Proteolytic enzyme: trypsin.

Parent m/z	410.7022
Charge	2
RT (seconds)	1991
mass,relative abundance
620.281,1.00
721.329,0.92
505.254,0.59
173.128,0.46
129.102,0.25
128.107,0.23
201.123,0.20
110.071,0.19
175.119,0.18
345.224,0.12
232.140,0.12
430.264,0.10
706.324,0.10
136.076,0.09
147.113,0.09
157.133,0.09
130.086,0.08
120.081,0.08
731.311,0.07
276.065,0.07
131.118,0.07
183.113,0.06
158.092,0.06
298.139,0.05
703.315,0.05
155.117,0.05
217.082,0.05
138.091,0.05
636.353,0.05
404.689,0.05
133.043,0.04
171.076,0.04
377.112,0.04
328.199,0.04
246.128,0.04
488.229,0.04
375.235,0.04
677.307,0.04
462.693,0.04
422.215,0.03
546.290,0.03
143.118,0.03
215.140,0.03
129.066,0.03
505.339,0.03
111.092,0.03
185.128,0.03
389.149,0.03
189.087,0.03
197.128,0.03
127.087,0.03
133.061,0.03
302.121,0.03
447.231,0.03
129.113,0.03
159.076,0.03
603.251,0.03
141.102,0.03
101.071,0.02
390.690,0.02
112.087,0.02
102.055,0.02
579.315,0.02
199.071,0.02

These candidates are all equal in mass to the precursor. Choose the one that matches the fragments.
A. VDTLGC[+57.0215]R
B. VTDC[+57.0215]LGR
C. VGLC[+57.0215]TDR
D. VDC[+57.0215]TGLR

VTDC[+57.0215]LGR (B).

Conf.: near certain
Fragment assignments:
mz,ion
112.087,imm. R-NH3
129.113,imm. R
133.043,imm. C(cam)
158.092,y1-NH3
173.128,a2
175.119,y1
183.113,b2-H2O
189.087,int TD-CO
199.071,int TD-H2O
201.123,b2
217.082,int TD
232.140,y2
276.065,int DC[+57.0215]
298.139,b3-H2O
328.199,y3-NH3
345.224,y3
377.112,int TDC[+57.0215]
389.149,int DC[+57.0215]L
488.229,y4-NH3
505.254,y4
603.251,y5-NH3
620.281,y5
703.315,y6-H2O
721.329,y6